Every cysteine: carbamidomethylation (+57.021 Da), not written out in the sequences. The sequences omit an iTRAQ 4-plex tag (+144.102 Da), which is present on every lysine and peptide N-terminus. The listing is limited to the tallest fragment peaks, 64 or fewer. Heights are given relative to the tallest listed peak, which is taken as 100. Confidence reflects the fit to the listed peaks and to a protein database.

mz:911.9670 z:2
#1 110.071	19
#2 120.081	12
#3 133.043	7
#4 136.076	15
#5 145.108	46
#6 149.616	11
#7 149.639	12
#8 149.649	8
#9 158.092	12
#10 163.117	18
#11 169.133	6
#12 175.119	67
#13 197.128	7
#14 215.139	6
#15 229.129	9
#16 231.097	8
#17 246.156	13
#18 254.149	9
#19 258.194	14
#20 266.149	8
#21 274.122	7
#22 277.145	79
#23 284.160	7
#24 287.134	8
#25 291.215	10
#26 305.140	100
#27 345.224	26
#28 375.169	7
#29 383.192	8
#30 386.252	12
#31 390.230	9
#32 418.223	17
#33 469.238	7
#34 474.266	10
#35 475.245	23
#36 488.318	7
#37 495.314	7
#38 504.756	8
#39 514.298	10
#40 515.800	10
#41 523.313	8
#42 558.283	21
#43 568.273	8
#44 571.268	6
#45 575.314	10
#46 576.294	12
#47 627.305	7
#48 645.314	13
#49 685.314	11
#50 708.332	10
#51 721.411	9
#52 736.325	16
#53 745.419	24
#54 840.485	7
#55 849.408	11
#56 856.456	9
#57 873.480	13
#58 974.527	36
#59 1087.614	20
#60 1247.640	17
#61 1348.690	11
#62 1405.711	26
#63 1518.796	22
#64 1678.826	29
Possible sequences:
1. CLGTCLTQGLTEVAR, probability 0.99
Error: -0.2 ppm
Intensity explained: 69%
Bonds covered: 13 of 14
Protein: DPY30 domain-containing protein 1 (Dydc1, Q9D9T0)
Position in protein: 9-23
Measured neutral mass: 1821.919 Da
Peak identities:
m/z 175.119: y1+
m/z 246.156: y2+
m/z 345.224: y3+
m/z 474.266: y4+
m/z 575.314: y5+
m/z 745.419: y7+
m/z 873.480: y8+
m/z 974.527: y9+
m/z 1087.614: y10+
m/z 1247.640: y11+
m/z 1348.690: y12+
m/z 1405.711: y13+
m/z 1518.796: y14+
m/z 305.140: b1+
m/z 418.223: b2+
m/z 475.245: b3+
m/z 576.294: b4+
m/z 736.325: b5+
m/z 849.408: b6+
m/z 158.092: y1-NH3+
m/z 229.129: y2-NH3+
m/z 856.456: y8-NH3+
m/z 558.283: b4-H2O+
m/z 277.145: a1+
m/z 390.230: a2+
m/z 708.332: a5+
m/z 197.128: internal LT-H2O
m/z 215.139: internal LT
m/z 231.097: internal TE
m/z 274.122: internal CL
m/z 287.134: internal TQG
m/z 375.169: internal TCL
m/z 133.043: immonium C(cam)
m/z 145.108: intact tag

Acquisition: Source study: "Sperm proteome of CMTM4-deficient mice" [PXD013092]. Taxon: Mus musculus. Sample conditions: material: sperm; itraq mix: Cmtm4 knockout and wild type. Peptides were generated by digestion with trypsin. The experiment used Q Exactive as its mass spectrometer.